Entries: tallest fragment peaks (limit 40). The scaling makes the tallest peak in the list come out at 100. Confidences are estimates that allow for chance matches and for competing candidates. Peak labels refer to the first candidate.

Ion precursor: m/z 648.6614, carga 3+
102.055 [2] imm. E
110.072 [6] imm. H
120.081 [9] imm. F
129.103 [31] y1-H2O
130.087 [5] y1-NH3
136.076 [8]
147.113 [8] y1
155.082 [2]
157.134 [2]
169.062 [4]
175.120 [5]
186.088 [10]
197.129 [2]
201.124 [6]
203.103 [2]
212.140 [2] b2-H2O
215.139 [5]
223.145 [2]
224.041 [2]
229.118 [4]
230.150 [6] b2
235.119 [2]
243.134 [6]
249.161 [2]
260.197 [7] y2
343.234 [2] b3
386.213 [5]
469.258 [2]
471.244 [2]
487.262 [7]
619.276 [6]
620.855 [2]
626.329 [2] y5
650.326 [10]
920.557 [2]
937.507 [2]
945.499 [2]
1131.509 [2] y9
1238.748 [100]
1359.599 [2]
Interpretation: TKIEIDIENFDHNDIK - 0.90
Modifications: none | Intensity explained: 29% | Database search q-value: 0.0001 | Protein match: Poly(glycerol-phosphate) alpha-glucosyltransferase (tagE, P13484) | Protein positions: 553-568 | Observed mass: 1942.962 Da | Stretches of unproven order: T1-K2, E4-I7, E8-D11, H12-D14

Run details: The sample analysed here came from Bacillus subtilis subsp. subtilis str. 168. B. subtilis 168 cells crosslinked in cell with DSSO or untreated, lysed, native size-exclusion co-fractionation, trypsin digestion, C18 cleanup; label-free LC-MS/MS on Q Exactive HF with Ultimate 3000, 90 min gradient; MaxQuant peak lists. Sample details: strain: 168. The sample was digested using trypsin.